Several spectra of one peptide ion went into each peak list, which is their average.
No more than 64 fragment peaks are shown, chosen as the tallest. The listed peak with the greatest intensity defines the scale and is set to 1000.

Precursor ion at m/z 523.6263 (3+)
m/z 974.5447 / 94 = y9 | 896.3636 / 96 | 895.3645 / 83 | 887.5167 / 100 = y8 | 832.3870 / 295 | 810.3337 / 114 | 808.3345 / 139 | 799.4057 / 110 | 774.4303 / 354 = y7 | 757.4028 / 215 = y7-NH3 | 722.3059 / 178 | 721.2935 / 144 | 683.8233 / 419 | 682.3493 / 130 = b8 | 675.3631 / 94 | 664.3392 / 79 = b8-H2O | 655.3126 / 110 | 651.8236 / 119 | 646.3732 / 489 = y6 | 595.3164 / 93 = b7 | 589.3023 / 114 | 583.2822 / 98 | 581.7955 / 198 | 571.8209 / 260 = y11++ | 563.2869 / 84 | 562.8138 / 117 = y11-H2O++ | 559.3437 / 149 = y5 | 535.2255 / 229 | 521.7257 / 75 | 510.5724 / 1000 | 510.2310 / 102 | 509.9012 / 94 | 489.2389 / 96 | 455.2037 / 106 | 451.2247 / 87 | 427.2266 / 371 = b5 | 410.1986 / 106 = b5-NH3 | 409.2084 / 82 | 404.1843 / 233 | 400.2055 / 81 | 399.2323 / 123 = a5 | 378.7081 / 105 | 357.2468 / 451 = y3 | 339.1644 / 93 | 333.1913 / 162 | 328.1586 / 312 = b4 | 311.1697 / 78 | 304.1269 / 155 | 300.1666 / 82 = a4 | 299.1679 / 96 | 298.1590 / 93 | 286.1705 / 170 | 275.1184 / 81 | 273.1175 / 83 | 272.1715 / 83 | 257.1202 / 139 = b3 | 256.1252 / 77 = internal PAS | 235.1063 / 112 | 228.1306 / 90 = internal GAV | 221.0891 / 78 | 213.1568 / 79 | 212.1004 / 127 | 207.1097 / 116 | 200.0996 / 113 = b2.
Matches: {"AQGAVPASLQSTTPLK": "99%"}
Chemical formula: C68H117N19O23; Theoretical neutral mass: 1567.8570 Da; Matched intensity: 39%; Order not shown by the fragments: A1-Q2, P6-A7, P14-K16

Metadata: Sample organism: Zea mays. The spectra were recorded with CID fragmentation.